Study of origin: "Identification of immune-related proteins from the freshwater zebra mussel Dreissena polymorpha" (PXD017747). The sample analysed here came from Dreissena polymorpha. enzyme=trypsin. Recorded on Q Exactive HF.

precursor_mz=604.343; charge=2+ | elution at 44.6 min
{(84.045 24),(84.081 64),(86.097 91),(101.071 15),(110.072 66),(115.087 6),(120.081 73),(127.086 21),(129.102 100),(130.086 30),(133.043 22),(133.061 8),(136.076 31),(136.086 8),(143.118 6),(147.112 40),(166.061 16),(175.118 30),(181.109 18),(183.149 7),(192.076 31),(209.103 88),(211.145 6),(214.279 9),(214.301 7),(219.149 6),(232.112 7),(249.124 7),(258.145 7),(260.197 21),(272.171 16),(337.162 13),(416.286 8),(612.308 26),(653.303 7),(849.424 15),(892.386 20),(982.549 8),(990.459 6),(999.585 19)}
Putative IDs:
  AHQDLNLGVLK (confidence 0.99)
PTMs: none; Calculated mass: 1206.6721 Da; Bonds covered: 6 of 10; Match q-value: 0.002; Source protein: Poly [ADP-ribose] polymerase (DPMN_097140, A0A9D4R635); Measured neutral mass: 1206.671 Da
Explained peaks: Imm-Q-NH3 at 84.045, Imm-K-NH3 at 84.081, Imm-L/I at 86.097, Imm-Q at 101.071, Imm-H at 110.072, y1-H2O at 129.102, y1-NH3 at 130.086, y1 at 147.112, a2 at 181.109, b2 at 209.103, y2 at 260.197, b3 at 337.162, y4 at 416.286, b8 at 849.424, y9-NH3 at 982.549, y9 at 999.585